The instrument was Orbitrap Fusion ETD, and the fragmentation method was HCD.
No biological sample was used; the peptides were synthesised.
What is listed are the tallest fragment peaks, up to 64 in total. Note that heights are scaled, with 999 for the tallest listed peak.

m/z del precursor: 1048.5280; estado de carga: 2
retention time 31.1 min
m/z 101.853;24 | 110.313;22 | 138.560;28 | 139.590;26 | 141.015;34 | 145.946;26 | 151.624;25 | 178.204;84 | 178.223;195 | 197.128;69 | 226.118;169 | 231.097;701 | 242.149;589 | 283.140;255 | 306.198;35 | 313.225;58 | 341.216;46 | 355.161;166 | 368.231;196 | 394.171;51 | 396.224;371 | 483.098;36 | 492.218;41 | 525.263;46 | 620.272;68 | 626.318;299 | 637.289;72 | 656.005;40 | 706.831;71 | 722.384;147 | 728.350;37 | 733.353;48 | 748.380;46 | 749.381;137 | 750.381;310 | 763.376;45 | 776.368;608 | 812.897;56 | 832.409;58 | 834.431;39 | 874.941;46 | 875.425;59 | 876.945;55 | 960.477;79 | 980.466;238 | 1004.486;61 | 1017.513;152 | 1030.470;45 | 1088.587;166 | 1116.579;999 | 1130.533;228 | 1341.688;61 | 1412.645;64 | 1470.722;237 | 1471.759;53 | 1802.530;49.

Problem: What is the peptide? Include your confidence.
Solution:
#1 AAVVPQEHQGVPQEPQGLPD: very strong, 99%

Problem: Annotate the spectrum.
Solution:
1116.579	b11
231.097	y2
242.149	b3
396.224	PQGL internal
626.318	y6
283.140	PQG internal
980.466	y9
1470.722	b14
226.118	PQ internal
1088.587	a11
355.161	PQE internal
1017.513	b10
960.477	b9
637.289	PQEPQG internal
197.128	VP internal
620.272	PQEHQ internal
1004.486	y19-17^2
1341.688	b13
832.409	b8
313.225	a4
876.945	b17^2
341.216	b4
492.218	PQEH internal

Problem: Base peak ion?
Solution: m/z 1116.579 is b11: the first 11 residues (AAVVPQEHQGV), charge 1+.